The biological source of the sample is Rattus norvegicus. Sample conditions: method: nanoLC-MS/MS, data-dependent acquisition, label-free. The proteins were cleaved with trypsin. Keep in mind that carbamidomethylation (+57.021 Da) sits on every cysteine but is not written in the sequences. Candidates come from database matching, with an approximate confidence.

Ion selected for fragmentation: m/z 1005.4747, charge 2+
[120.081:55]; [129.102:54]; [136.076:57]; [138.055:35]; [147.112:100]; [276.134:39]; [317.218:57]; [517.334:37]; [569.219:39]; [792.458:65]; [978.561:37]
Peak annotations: 147.112 = y1 +K; 317.218 = y3 +GL; 517.334 = y5 +SI; 792.458 = y7 +FQ; 978.561 = y9 +SV; 569.219 = b5; 129.102 = y1-H2O; 276.134 = FQ internal; 120.081 = imm. F; 136.076 = imm. Y
Proposed sequence: (pyro)-QDLNDNDAYSVFQSIGLK
Confidence: 90%
Also possible: none close
PTMs: cyclisation to pyroglutamate on the N-terminus
Monoisotopic mass: 2008.9378 Da
Mass error: -1.5 ppm
Share of listed intensity explained: 94%
Bond coverage: 6 of 17
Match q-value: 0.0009
Measured neutral mass: 2008.935 Da